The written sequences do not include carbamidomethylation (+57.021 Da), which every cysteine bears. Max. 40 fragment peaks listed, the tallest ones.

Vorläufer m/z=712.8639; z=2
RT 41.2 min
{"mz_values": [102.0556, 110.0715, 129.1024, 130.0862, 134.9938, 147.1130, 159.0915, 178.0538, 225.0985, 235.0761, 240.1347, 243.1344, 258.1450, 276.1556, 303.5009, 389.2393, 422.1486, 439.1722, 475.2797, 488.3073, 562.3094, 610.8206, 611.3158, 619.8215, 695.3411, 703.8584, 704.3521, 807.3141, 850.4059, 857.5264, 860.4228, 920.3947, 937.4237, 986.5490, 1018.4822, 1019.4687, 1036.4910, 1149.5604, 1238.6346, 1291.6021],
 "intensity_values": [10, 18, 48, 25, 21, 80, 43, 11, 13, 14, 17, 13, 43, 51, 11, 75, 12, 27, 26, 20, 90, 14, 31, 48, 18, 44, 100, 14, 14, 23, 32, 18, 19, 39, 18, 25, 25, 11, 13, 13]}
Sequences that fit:
- WDHEQQLVLEK: almost certain, 99%
Mods: none
Elemental formula: C64H97N17O20
Precursor mass error: +2.6 ppm
Intensity explained: 81%
Bond coverage: 7 of 10
Precursor neutral mass: 1423.713 Da
Assignments: 704.35 = precursor-NH3++, 562.31 = y9++, 147.11 = y1, 389.24 = y3, 276.16 = y2, 619.82 = y10++, 129.10 = y1-H2O, 703.86 = precursor-H2O++, 258.15 = y2-H2O, 159.09 = imm. W, 986.55 = y8, 611.32 = y10-NH3++, 439.17 = b3, 130.09 = y1-NH3, 1036.49 = b8, 1019.47 = b8-NH3, 488.31 = y4, 937.42 = b7, 1018.48 = b8-H2O, 110.07 = imm. H, 920.39 = b7-NH3, 807.31 = b6-NH3, 610.82 = y10-H2O++, 243.13 = int LE, 1238.63 = y10, 1149.56 = b9, 102.06 = imm. E

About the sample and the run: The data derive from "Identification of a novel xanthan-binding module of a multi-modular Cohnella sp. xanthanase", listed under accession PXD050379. Biological source: Cohnella sp. Recorded for this sample: strain: 56 VKM B-36720; genome: JAZDQE000000000; material: culture supernatant (secretome); extract: in-gel tryptic digest. Enzymatic digestion was performed using trypsin. The fragmentation method was HCD, and the measurements were made on Q Exactive HF.